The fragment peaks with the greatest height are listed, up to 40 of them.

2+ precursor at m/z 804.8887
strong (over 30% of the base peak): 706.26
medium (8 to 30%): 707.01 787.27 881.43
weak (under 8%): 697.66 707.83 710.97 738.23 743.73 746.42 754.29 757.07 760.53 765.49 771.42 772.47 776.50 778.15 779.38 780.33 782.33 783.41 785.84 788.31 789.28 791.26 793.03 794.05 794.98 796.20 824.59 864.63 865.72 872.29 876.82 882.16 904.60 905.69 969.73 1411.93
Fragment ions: 706.26 y12++; 782.33 b7-NH3
Putative peptide: VVPIFNENDAM(ox)STR
Confidence in the match: 0.60
Observed mass: 1607.763 Da

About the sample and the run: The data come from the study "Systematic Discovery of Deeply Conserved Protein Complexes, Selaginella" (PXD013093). This one is from Selaginella moellendorffii. Digestion enzyme: trypsin. The data come from Orbitrap Fusion Lumos. Fragment m/z values are accurate only to about 0.5.